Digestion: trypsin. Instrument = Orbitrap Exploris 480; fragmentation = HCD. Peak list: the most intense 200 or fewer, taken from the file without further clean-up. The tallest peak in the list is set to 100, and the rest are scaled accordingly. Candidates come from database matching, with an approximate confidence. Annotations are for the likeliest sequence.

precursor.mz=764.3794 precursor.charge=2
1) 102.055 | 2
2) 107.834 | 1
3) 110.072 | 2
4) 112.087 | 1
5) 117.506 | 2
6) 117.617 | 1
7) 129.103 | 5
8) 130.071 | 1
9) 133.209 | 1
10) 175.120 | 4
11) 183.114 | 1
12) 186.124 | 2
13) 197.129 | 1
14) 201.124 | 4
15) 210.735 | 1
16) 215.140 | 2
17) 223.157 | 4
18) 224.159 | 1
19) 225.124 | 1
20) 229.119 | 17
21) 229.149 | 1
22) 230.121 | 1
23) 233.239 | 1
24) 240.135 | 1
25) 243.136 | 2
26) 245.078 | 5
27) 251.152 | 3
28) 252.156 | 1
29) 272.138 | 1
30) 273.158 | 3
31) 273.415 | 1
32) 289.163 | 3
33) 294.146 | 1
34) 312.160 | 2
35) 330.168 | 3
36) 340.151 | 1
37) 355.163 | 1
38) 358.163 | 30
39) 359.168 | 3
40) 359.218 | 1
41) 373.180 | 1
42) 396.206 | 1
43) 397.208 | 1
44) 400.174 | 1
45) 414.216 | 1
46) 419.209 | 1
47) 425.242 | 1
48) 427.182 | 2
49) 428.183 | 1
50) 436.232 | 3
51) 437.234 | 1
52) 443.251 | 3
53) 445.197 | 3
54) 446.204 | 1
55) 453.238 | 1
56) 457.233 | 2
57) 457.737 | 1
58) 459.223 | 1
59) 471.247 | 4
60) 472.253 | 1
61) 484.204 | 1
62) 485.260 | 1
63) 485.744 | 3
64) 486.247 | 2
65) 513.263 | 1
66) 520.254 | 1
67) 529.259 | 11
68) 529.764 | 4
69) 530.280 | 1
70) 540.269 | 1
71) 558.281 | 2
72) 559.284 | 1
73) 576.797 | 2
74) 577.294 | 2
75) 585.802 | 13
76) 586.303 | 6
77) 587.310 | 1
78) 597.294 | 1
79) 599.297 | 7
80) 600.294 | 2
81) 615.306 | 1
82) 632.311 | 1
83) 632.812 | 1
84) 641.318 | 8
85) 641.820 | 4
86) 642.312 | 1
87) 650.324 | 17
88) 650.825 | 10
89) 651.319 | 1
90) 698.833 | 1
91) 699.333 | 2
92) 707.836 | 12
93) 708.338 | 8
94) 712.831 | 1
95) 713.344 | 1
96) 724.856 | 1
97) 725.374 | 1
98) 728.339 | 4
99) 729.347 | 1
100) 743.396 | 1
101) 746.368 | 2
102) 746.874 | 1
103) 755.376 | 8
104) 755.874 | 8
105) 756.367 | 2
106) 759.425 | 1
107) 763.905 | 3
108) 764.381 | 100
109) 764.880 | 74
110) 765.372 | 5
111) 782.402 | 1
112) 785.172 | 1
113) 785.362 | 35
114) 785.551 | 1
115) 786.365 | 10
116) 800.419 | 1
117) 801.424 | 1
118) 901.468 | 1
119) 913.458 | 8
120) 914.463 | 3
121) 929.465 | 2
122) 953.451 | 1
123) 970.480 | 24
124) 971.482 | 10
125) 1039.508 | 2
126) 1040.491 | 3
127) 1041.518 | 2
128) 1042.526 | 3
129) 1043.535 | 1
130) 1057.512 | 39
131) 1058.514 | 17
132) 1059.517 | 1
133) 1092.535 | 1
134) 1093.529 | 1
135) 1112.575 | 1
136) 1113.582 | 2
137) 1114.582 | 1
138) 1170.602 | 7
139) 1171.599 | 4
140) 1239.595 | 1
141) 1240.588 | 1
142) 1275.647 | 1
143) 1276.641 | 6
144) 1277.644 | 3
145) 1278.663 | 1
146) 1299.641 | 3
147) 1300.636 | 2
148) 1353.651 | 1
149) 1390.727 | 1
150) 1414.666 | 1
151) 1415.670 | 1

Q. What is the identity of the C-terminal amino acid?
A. Arginine [R].

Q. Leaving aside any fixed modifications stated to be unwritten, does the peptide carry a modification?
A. None to report.

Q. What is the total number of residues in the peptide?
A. 13 residues in total.

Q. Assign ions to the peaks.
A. 175.120 -> y1 +R; 289.163 -> y2 +N; 436.232 -> y3 +F; 599.297 -> y4 +Y; 728.339 -> y5 +E; 785.362 -> y6 +G; 913.458 -> y7 +K; 457.233 -> y7^2; 970.480 -> y8 +G; 485.744 -> y8^2; 1057.512 -> y9 +S; 529.259 -> y9^2; 1170.602 -> y10 +L; 585.802 -> y10^2; 1299.641 -> y11 +E; 650.324 -> y11^2; 1414.666 -> y12 +D; 707.836 -> y12^2; 229.119 -> b2 +LD; 358.163 -> b3 +E; 471.247 -> b4 +L; 558.281 -> b5 +S; 615.306 -> b6 +G; 743.396 -> b7 +K; 800.419 -> b8 +G; 929.465 -> b9 +E; 1092.535 -> b10 +Y; 1239.595 -> b11 +F; 1353.651 -> b12 +N; 272.138 -> y2-NH3; 419.209 -> y3-NH3; 953.451 -> y8-NH3; 1039.508 -> y9-H2O; 1040.491 -> y9-NH3; 520.254 -> y9-H2O^2; 576.797 -> y10-H2O^2; 641.318 -> y11-H2O^2; 698.833 -> y12-H2O^2; 340.151 -> b3-H2O; 453.238 -> b4-H2O; 540.269 -> b5-H2O; 597.294 -> b6-H2O; 782.402 -> b8-H2O; 201.124 -> a2; 330.168 -> a3; 443.251 -> a4; 587.310 -> a6; 901.468 -> a9; 755.376 -> prec-H2O^2; 764.381 -> prec^2; 186.124 -> internal-GK; 215.140 -> internal-EL-CO; 225.124 -> internal-EL-H2O; 243.136 -> internal-EL; 245.078 -> internal-DE; 273.158 -> internal-SGK; 445.197 -> internal-DELS; 102.055 -> E immonium; 112.087 -> R-NH3 immonium; 230.121 -> b2 13C; 359.168 -> b3 13C; 437.234 -> y3 13C; 446.204 -> internal-DELS 13C; 457.737 -> y7^2 13C; 472.253 -> b4 13C; 486.247 -> y8^2 13C; 529.764 -> y9^2 13C; 559.284 -> b5 13C; 577.294 -> y10-H2O^2 13C; 586.303 -> y10^2 13C; 641.820 -> y11-H2O^2 13C; 650.825 -> y11^2 13C; 699.333 -> y12-H2O^2 13C; 708.338 -> y12^2 13C; 729.347 -> y5 13C; 755.874 -> prec-H2O^2 13C; 764.880 -> prec^2 13C; 786.365 -> y6 13C; 801.424 -> b8 13C; 914.463 -> y7 13C; 971.482 -> y8 13C; 1058.514 -> y9 13C; 1059.517 -> y9 13C2; 1093.529 -> b10 13C; 1171.599 -> y10 13C; 1240.588 -> b11 13C; 1300.636 -> y11 13C; 1415.670 -> y12 13C

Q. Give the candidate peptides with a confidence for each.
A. LDELSGKGEYFNR
Confidence: very high